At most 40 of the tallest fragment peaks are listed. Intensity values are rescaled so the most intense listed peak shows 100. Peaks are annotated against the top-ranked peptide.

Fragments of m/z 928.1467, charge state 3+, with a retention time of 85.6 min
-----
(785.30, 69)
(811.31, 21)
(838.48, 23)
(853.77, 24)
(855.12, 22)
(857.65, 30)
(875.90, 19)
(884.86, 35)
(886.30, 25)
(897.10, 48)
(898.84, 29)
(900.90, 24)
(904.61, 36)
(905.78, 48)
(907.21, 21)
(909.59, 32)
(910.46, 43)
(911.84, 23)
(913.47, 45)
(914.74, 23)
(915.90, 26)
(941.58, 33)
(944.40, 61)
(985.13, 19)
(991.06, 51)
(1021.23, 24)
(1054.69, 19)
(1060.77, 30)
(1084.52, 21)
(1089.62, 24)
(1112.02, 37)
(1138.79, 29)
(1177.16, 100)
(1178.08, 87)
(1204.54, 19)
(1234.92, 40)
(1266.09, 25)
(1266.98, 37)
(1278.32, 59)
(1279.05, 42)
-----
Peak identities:
884.86: y16++
941.58: y17++ +L
991.06: y18++ +V
1177.16: y21++ +PQF
1234.92: y22++ +D
1278.32: y23++ +S
911.84: b17++
Peptide: LNSDPQFVLAQNVGTTHDLLDICLR
Certainty: 85%
Modified residues: none
Molecular formula: C121H196N34O39S
Calculated mass: 2781.4120 Da
Mass error: +2.3 ppm
Matched intensity: 24%
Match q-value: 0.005
Observed mass: 2781.418 Da

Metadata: The peptides result from digestion with trypsin. These are CID spectra. Fragment masses are of low resolution, good to about 0.5 m/z.